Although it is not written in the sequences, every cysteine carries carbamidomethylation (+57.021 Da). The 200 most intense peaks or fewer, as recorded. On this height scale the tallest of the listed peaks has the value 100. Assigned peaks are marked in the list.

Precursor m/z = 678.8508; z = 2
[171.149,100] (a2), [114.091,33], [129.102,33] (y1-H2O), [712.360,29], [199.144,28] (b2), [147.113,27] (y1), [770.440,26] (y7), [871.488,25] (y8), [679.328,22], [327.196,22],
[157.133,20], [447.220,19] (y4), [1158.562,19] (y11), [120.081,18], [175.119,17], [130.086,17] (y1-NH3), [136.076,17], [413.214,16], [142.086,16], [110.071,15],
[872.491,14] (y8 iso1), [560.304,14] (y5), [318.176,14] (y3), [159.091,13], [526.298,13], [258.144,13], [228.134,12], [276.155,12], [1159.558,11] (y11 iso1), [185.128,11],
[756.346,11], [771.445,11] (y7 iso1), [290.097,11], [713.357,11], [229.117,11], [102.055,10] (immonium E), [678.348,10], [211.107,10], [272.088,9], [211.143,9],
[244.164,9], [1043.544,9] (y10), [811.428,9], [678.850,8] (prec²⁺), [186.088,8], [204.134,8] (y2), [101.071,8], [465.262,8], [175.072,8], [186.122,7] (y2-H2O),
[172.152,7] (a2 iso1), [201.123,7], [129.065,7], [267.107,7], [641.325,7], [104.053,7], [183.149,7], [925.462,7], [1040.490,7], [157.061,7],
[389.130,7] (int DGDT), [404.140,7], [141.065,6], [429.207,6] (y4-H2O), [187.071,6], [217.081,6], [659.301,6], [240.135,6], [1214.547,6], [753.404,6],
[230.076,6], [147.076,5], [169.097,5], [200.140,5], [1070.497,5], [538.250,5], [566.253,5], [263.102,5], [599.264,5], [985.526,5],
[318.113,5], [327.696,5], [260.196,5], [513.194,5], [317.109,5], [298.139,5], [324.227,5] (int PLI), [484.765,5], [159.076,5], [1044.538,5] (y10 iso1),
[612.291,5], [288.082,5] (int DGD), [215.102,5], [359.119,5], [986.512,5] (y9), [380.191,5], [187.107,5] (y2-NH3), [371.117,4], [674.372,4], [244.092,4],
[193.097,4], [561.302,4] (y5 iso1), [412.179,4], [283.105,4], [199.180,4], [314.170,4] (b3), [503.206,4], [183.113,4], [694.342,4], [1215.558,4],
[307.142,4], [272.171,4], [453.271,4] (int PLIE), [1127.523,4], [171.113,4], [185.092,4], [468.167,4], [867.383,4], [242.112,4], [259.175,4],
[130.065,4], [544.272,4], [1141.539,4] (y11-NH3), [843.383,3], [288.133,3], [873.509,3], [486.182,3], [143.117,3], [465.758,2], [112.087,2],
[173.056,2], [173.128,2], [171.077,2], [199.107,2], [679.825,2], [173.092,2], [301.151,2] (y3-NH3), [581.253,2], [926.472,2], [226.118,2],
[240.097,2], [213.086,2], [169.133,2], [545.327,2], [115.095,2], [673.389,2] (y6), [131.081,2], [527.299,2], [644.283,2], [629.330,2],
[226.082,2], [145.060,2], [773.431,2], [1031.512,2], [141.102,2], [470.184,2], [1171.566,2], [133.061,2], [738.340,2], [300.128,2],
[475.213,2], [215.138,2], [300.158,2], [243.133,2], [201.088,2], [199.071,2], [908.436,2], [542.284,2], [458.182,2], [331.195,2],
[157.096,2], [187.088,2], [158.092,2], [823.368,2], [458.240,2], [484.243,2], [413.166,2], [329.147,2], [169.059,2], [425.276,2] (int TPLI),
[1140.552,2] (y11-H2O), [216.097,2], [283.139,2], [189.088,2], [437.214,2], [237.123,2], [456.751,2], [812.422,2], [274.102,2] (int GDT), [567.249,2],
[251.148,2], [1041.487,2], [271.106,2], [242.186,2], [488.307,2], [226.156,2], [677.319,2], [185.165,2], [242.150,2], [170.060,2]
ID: VVDGDTPLIENGK (99%)
Elemental formula: C58H97N15O22; Calculated mass: 1355.6933 Da; Precursor error: -4.6 ppm; Share of listed intensity explained: 35%; Bond coverage: 11 of 12; Taxon: Homo sapiens

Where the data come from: Taxonomy: Homo sapiens. MS/MS fragmentation: HCD.